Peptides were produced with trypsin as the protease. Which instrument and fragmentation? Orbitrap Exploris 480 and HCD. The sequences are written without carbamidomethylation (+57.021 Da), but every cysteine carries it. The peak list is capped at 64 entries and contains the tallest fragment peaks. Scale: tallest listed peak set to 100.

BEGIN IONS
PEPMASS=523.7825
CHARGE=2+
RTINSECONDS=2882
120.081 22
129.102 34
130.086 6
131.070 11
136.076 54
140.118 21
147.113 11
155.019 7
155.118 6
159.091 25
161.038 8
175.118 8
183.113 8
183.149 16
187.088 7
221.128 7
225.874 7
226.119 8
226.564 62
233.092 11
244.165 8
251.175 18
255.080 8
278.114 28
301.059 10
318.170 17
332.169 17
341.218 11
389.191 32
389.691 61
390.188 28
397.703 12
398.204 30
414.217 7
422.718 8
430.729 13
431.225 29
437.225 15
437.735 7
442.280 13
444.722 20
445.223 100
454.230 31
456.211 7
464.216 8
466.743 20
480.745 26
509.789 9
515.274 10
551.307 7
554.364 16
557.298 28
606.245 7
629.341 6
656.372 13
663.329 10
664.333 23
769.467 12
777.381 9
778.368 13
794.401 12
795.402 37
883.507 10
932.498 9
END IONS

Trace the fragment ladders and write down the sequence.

From precursor m/z 523.7825 and charge 2+, the neutral mass comes to 1045.550 Da.

Take water plus a proton (19.018) as the start and read the y series from the C-terminus:
y1 175.118: +156.100 = R
y? 442.280: +267.162 = residues not identified by this step
y? 557.298: +115.018 = D
y? 656.372: +99.074 = V
y? 769.467: +113.095 = L/I
y? 883.507: +114.040 = N
Gap from the last y ion to MH+: 163.05 = Y

What the steps support is YNLVD(267.162 Da)R; they leave the rest open. L stands for leucine or isoleucine, which have the same mass.

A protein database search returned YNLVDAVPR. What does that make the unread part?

AVP weighs 267.158, for the gap of 267.162.
The whole peptide comes to 1045.556 Da, against 1045.550 measured.

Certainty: 99%
Assigned peaks: imm(Y) at 136.076 | y1 at 175.118 | b2 at 278.114 | y4 at 442.280 | parent-NH3^2+ at 515.274 | y5 at 557.298 | y6 at 656.372 | y7 at 769.467 | y8 at 883.507